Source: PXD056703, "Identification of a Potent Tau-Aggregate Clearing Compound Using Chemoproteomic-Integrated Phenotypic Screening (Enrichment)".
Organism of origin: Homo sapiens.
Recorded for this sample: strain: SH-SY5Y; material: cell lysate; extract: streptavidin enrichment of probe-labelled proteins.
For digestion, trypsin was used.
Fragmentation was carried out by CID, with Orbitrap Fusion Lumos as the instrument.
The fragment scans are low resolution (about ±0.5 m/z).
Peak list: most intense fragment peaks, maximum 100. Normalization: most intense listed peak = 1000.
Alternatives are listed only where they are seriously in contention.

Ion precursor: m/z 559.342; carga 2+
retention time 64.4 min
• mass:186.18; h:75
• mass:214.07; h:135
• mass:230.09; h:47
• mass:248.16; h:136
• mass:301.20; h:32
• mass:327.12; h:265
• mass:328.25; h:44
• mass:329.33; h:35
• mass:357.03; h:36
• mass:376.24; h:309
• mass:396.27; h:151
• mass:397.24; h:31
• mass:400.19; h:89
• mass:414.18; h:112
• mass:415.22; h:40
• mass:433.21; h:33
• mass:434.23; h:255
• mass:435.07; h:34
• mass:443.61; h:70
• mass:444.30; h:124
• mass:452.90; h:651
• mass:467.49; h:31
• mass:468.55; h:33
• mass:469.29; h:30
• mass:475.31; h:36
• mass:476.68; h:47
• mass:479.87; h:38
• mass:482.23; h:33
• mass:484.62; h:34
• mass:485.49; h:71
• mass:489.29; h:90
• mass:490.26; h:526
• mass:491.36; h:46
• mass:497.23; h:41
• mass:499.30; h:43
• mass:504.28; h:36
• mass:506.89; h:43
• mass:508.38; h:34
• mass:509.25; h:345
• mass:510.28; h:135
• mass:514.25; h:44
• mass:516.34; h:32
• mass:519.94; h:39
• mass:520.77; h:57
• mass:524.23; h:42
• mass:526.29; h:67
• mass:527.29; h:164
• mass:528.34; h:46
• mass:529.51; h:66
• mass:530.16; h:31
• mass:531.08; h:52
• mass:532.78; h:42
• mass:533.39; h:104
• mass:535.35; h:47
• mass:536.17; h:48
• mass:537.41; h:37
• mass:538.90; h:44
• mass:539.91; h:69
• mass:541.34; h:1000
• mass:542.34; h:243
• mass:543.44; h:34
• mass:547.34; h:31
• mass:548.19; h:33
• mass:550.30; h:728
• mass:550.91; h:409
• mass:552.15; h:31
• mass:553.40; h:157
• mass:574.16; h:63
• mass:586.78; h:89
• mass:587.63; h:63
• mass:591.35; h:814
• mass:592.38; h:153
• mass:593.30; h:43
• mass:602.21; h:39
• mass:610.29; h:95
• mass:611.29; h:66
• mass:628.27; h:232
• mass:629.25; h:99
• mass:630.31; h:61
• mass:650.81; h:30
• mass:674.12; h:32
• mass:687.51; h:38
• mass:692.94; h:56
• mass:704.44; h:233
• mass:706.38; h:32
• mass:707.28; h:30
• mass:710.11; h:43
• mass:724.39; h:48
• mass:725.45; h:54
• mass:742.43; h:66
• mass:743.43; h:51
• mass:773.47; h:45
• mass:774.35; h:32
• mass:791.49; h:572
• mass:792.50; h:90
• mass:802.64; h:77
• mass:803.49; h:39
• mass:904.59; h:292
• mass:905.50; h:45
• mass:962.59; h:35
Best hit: NVLSLTNK[+229.1629]
Certainty: high, 99%
Other contenders: n/a
Modifications: a TMT 6/10/11-plex tag on K8; Formula: C46[13C]4H89N12[15N]O15; Bonds covered: 6 of 7; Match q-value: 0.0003; Observed mass: 1116.669 Da
Fragment matches: y3 591.35 | precursor-18(2+) 550.30 | y6(2+) 452.90 | y5 791.49 | y2 490.26 | b5-18 509.25 | y1 376.24 | y6 904.59 | b3 327.12 | y4 704.44 | b6 628.27 | b5 527.29 | y3 isotope 592.38 | y5(2+) or b4-18 396.27 | b2 214.07 | b4 414.18 | b6 isotope 629.25 | b6-18 610.29 | y5 isotope 792.50 | a2 186.18 | b7 742.43 | b7-17 725.45 | b7-18 724.39 | y2 isotope 491.36 | b5 isotope 528.34 | y5-18 773.47 | y6 isotope 905.50 | b4 isotope 415.22